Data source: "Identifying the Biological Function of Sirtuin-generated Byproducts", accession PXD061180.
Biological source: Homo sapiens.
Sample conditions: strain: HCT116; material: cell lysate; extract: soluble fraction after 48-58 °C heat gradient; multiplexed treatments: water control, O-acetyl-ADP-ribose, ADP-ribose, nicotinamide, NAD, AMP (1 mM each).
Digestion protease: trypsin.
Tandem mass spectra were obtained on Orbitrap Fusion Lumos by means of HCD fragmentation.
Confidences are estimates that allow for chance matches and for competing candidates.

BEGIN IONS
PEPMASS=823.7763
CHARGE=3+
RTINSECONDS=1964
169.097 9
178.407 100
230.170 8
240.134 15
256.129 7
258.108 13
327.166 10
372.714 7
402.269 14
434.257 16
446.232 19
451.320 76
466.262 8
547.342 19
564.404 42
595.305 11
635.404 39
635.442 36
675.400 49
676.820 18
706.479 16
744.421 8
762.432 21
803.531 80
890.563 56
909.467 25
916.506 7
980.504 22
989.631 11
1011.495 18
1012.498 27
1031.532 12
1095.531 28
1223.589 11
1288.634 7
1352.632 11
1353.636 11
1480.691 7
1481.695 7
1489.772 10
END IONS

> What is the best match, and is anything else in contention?
(tmtpro)-ELQSM(ox)ADQEQVSPAAIK(tmtpro) [near certain]

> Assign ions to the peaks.
169.097 int(PA) | 240.134 int(PAA) | 256.129 int(SPA) | 258.108 int(QE) | 327.166 int(SPAA) | 402.269 y5²⁺ | 434.257 b1 | 451.320 y1 | 547.342 b2 | 564.404 y2 | 635.442 y3 | 675.400 b3 | 706.479 y4 | 744.421 b4-H2O | 762.432 b4 | 803.531 y5 | 890.563 y6 | 909.467 b5 | 916.506 b6-CH4SO | 980.504 b6 | 989.631 y7 | 1031.532 b7-CH4SO | 1095.531 b7 | 1223.589 b8 | 1288.634 b9-CH4SO | 1352.632 b9 | 1353.636 b9+i | 1480.691 b10 | 1481.695 b10+i